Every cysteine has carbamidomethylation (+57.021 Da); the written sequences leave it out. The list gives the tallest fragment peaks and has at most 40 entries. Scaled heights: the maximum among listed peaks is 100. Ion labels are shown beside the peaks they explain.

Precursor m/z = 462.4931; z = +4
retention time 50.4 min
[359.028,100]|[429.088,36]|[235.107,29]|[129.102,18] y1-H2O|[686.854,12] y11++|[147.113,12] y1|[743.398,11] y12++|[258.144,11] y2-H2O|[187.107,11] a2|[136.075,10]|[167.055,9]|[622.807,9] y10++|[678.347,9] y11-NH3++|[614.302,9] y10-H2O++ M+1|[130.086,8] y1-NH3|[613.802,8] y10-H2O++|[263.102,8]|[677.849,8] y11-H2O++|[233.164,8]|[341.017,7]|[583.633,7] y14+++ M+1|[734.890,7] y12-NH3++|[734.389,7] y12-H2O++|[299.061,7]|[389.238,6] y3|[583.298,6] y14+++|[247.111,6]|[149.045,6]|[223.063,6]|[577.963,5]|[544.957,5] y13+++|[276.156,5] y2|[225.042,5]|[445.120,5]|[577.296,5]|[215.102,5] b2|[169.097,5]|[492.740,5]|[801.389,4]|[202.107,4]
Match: VDFIKEDLIFSLLEK and a calcium ion in place of two protons (+37.947 Da), position not fixed by the fragments, 90%
Taxon: Acetivibrio thermocellus

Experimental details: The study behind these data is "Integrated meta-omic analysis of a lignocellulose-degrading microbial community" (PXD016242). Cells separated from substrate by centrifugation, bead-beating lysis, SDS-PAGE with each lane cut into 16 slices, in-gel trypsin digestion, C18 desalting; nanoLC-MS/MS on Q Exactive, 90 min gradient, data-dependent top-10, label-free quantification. Conditions of this sample: organism: SEM1b microbial consortium (Ruminiclostridium thermocellum, Coprothermobacter proteolyticus, Methanothermobacter thermautotrophicus and others); material: cells from culture; medium: spruce cellulose medium; time: 18 h. Proteins were cut into peptides with trypsin. The mass spectrometer used was Q Exactive, with HCD as the fragmentation method.